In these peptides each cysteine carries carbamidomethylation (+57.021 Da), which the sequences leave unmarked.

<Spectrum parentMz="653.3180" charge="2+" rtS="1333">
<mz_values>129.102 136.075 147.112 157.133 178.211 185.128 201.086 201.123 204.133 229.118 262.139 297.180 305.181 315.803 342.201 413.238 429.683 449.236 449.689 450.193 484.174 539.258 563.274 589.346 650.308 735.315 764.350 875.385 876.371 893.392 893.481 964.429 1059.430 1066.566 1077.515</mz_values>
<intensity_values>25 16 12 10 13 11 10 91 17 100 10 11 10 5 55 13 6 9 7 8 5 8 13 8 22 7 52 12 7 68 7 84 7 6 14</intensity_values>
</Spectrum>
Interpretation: DLLAENSNGSTGK
Reliability: very strong, 99%
Molecular formula: C52H88N16O23
Monoisotopic mass: 1304.6208 Da
Mass error: +0.5 ppm
Intensity explained: 85%
Backbone bonds with an ion: 10 of 12
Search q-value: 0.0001
Organism: Mycolicibacterium smegmatis
Stretches of unproven order: D1-L2, G9-S10
Identified fragments: [(229.12, "b2"), (201.12, "a2"), (964.43, "y10"), (893.39, "y9"), (342.20, "b3"), (764.35, "y8"), (129.10, "y1-H2O"), (650.31, "y7"), (204.13, "y2"), (1077.52, "y11"), (413.24, "b4"), (563.27, "y6"), (147.11, "y1"), (875.39, "y9-H2O"), (185.13, "LA internal"), (157.13, "LA-CO internal"), (201.09, "AE internal"), (305.18, "y3"), (449.24, "y5"), (539.26, "y11++"), (876.37, "y9-NH3")]

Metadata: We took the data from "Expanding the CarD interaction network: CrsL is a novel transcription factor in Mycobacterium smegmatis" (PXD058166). Derived from Mycolicibacterium smegmatis. The digest was prepared with trypsin. The measurements used Orbitrap Fusion Lumos as the mass spectrometer and HCD for fragmentation.